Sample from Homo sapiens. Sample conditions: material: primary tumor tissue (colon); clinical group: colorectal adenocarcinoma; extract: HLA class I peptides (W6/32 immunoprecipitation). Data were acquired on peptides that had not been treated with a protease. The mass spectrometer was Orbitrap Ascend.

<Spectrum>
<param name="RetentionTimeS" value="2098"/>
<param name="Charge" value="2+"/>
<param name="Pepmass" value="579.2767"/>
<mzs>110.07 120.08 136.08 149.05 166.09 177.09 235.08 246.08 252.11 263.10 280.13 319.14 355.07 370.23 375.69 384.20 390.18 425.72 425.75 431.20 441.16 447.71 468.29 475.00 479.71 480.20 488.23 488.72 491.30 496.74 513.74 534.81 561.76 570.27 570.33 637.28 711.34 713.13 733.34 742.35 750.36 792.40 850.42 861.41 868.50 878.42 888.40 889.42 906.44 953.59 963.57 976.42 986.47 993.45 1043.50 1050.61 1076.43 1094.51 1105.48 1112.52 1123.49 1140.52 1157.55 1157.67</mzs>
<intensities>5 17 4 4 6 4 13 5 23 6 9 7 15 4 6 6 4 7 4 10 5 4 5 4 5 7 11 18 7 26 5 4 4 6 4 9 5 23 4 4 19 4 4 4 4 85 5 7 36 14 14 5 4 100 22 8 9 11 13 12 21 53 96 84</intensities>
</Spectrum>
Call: NHNRDLQNF
Confidence: 99%
Mods: none
Chemical formula: C48H72N18O16
Theoretical neutral mass: 1156.5374 Da
Cleavages seen: 7 of 8
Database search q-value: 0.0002
Neutral mass: 1156.539 Da
Residues whose order the peaks leave open: R4-D5
Fragment matches:
166.09	y1
280.13	y2
792.40	y6
906.44	y7
1043.50	y8
252.11	b2
637.28	b5
319.14	b5^2
750.36	b6
375.69	b6^2
878.42	b7
496.74	b8^2
263.10	y2-17
390.18	y3-18
889.42	y7-17
513.74	y8-17^2
235.08	b2-17
733.34	b6-17
431.20	b7-17^2
488.23	b8-17^2
570.27	prec-18^2
1157.55	prec
110.07	immonium H
120.08	immonium F